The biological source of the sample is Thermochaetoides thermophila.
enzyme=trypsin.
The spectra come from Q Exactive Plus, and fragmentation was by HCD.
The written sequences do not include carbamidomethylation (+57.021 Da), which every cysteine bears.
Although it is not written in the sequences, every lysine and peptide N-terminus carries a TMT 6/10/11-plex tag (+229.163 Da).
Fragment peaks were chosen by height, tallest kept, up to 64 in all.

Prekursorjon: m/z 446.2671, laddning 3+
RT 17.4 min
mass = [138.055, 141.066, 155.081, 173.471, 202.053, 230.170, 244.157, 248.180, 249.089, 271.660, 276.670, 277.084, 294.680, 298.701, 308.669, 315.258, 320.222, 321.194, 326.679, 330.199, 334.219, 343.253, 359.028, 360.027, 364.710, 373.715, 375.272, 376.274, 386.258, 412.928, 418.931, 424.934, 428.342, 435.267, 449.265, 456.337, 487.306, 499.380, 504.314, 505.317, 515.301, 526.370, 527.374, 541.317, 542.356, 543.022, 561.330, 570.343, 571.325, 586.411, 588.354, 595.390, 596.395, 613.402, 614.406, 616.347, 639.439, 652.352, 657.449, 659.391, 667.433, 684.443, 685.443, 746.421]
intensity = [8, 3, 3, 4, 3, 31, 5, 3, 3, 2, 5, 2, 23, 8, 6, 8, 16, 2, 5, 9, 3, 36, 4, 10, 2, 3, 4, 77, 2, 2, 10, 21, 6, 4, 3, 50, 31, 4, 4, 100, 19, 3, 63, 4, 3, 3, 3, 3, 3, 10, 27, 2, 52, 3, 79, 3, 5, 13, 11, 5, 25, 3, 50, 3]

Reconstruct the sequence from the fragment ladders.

Precursor m/z 446.2671, charge 3+, neutral mass 1335.779 Da.

y-ion ladder, read starting at the C-terminus, from H2O plus a proton (19.018):
y1 376.274: +357.256 = K(+229.16)
y2 505.317: +129.043 = E
y3 652.352: +147.035 = M(+15.99)
MH+ minus the last y ion: 684.43 = a stretch of undetermined residues

b series, read from the N-terminus, starting from a proton (1.007):
b1 343.253: +342.246 = L/I with the terminal +229.16
b2 456.337: +113.084 = L/I
b3 527.374: +71.037 = A
b4 614.406: +87.032 = S
b5 685.443: +71.037 = A
What remains between the final b ion and the whole peptide (MH+, less water)? 633.33 = a stretch of undetermined residues

Match = LIASAM[Oxidation]EK, mass (calc.) = 1335.784 Da. The mass differences alone cannot distinguish L from I.

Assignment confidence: high, 99%
Matched peaks: y1 376.274 | y2 505.317 | y3 652.352 | y3 2+ 326.679 | b1 343.253 | b2 456.337 | b3 527.374 | b4 614.406 | b5 685.443 | y2-H2O 487.306 | y2-H2O 2+ 244.157 | y3-CH4SO 588.354 | y3-CH4SO 2+ 294.680 | y4-CH4SO 659.391 | y5-CH4SO 746.421 | b4-H2O 596.395 | b5-H2O 667.433 | a1 315.258 | a2 428.342 | a3 499.380 | a4 586.411 | a5 657.449 | precursor-CH4SO 3+ 424.934 | int M[Oxidation]E-CO 249.089 | int M[Oxidation]E 277.084 | tag ion 230.170